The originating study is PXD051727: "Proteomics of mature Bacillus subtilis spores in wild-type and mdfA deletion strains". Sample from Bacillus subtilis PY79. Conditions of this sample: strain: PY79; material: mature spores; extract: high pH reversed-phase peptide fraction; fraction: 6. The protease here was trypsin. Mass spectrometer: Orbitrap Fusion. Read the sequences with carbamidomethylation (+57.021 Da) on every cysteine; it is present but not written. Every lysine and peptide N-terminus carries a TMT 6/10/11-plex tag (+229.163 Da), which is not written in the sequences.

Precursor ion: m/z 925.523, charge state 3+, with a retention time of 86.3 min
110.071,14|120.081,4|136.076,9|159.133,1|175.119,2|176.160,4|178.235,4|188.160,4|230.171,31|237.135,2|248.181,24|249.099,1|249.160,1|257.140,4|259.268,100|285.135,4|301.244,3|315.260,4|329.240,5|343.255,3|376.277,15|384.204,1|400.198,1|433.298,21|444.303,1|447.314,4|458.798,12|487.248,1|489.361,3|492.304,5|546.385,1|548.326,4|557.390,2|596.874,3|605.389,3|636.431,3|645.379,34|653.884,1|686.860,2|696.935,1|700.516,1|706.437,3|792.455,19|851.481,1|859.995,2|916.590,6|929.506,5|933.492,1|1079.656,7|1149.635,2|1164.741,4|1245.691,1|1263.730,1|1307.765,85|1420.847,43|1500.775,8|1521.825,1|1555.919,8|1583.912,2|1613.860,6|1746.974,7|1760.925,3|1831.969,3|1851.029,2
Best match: LKTDYIDLYYVHFPDGK - 90%
Elemental formula: C124[13C]12H203N24[15N]3O34; Calculated mass: 2773.5299 Da; Cleavages seen: 15 of 16; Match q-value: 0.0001; From protein: Uncharacterized oxidoreductase YccK (yccK, P46905); Taxon: Bacillus subtilis; Observed mass: 2773.547 Da
Peak labels:
  110.071 imm(H)
  120.081 imm(F)
  136.076 imm(Y)
  230.171 tag ion
  237.135 int(VH)
  257.140 int(HF-CO)
  285.135 int(HF)
  315.260 a(1)
  343.255 b(1)
  376.277 y(1)
  384.204 int(VHF)
  400.198 int(YVH)
  433.298 y(2)
  458.798 b(4)^2
  548.326 y(3)
  596.874 b(6)^2
  645.379 y(4)
  700.516 b(2)
  792.455 y(5)
  916.590 b(4)
  929.506 y(6)
  1079.656 b(5)
  1307.765 b(7)
  1420.847 b(8)
  1555.919 a(9)
  1583.912 b(9)
  1746.974 b(10)